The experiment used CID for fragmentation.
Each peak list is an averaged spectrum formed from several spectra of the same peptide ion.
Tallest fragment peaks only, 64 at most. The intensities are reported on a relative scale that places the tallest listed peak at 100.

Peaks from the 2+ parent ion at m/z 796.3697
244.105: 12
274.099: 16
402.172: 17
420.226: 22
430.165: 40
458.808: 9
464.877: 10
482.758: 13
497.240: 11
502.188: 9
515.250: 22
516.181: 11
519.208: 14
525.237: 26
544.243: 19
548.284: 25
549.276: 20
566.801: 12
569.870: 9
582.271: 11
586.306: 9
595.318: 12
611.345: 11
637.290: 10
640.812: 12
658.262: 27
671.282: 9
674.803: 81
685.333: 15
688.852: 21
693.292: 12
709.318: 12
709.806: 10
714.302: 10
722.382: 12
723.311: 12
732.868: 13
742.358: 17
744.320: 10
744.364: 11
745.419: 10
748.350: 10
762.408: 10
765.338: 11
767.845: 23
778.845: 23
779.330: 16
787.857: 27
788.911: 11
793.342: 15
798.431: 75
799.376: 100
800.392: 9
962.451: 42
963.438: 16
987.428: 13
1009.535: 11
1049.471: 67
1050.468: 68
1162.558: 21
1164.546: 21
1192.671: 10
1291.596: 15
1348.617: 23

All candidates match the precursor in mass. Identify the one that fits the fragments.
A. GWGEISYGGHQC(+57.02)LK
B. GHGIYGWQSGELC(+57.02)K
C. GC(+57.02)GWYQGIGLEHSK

Option A. b and y ions matched to peaks: 17 for A, 4 for B and 2 for C.

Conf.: near certain, 99%
Peak annotations: y7 799.376 | y12 2+ 674.803 | y9 isotope 1050.468 | y9 1049.471 | y8 962.451 | b4 430.165 | b12-NH3 2+ 658.262 | precursor-NH3 2+ 787.857 | y9 2+ 525.237 | y4 548.284 | y13 2+ 767.845 | y12 1348.617 | y3 420.226 | y10 1162.558 | a4 402.172 | y6 742.358 | y8 isotope 963.438 | b7 793.342 | y11 1291.596 | y5 685.333 | b13 2+ 723.311 | b2 244.105 | a7 765.338 | b13-H2O 2+ 714.302 | y11-H2O 2+ 637.290 | y7 isotope 800.392